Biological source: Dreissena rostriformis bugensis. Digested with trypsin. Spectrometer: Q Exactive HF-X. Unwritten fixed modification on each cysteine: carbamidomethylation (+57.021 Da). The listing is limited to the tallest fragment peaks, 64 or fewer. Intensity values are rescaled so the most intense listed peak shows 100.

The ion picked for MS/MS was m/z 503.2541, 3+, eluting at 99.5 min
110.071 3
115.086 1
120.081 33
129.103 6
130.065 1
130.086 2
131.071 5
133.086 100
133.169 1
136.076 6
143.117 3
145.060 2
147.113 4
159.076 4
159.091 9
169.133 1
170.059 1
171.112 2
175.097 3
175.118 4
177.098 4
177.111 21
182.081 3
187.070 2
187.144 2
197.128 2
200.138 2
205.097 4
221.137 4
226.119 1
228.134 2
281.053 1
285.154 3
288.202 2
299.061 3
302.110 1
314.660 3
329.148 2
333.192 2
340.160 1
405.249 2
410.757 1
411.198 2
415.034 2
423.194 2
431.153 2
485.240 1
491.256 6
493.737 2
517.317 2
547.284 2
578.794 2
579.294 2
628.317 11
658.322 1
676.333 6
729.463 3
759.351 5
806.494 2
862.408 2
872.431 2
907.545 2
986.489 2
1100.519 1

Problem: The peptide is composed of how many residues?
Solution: It has 14 residues.

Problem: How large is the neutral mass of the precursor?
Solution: (m/z − 1.00728) × 3 = 1506.740 Da.

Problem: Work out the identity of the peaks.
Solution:
ion	m/z
y_1 +R	175.12
y_5	491.26
y_6 +H	628.32
y_6²⁺	314.66
y_7 +M	759.35
y_8 +L	872.43
y_9 +N	986.49
y_9²⁺	493.74
y_11²⁺ +GI	578.79
b_2 +GF	205.10
y_9-NH3²⁺	485.24
b_13-H2O²⁺	658.32
GIN internal	285.15
imm H	110.07
imm F	120.08
y_11²⁺ M+1	579.29

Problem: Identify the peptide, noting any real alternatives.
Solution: GFFGINLMHGSATR - high, 99%

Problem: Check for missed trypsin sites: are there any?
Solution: None present.

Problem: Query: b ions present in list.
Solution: b2.

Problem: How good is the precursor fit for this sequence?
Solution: m/z calculated: 503.2540. Resulting error: +0.2 ppm.